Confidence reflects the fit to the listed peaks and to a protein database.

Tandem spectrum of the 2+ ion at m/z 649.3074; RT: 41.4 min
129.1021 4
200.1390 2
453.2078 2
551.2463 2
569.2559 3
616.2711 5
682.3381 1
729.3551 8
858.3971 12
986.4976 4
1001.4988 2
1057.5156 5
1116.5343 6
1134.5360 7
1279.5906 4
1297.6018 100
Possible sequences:
1. (pyro)-QEAKELYRDY	99%
Elemental formula: C58H84N14O20
Calculated mass: 1296.5986 Da
Precursor error: +1.2 ppm
Order taken from the database: Q1-A3
Matched peaks: y3 453.2078, b5-H2O 551.2463, b5 569.2559, y4 616.2711, b6 682.3381, y5 729.3551, y6 858.3971, y7 986.4976, b8 1001.4988, b9 1116.5343, parent 1297.6018

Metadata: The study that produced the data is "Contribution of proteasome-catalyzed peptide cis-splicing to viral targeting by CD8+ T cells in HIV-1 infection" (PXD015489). The sample under study is from Homo sapiens. Conditions of this sample: strain: C8166; material: T cell line cells; treatment: HIV-1 IIIB infection; extract: HLA class I-bound peptides (W6/32 immunoprecipitation). Keep in mind that nobody digested this sample with a protease before measuring it. The measurements were made on Orbitrap Fusion Lumos.